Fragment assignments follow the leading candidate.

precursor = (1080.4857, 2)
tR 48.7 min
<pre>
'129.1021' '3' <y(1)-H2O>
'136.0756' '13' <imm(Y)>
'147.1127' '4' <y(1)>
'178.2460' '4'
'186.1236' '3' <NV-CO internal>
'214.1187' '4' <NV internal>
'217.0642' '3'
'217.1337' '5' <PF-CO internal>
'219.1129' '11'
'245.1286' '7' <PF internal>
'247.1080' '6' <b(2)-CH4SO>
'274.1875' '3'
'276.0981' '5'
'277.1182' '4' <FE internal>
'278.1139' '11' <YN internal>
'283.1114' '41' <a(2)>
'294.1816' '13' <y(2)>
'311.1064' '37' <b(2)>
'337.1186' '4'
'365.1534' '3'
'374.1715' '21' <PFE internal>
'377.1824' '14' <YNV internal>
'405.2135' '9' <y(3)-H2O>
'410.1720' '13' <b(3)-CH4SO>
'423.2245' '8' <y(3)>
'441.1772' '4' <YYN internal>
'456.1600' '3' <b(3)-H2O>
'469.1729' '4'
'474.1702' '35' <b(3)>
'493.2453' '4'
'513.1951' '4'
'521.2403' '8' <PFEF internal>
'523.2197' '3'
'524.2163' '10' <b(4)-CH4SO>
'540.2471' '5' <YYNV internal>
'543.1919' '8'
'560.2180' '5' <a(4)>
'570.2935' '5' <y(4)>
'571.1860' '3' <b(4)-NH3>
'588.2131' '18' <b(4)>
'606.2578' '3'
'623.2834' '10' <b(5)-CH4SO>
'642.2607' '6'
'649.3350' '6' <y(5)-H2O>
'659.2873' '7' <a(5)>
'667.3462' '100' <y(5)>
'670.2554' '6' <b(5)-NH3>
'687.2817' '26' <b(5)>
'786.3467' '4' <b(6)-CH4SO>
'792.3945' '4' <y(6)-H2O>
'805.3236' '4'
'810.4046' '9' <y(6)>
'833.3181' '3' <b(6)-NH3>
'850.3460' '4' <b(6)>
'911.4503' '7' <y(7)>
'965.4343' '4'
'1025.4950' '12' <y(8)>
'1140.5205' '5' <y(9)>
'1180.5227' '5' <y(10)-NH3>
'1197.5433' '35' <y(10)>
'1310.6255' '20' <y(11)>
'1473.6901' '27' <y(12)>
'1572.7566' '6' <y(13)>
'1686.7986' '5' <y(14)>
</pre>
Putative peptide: M(+15.99)YYNVYIGDNTE(+14.02)PFEFK (highly likely, 90%)
Mods: oxidation on M1 and methylation on E12
Formula: C101H138N20O31S
Backbone bonds with an ion: 15 of 16
Measured neutral mass: 2158.957 Da

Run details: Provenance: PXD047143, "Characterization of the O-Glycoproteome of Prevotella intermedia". The sample under study is from Prevotella intermedia ATCC 25611 = DSM 20706. Peptides were produced with trypsin as the protease. The mass spectrometer used for acquisition was Orbitrap Fusion Lumos.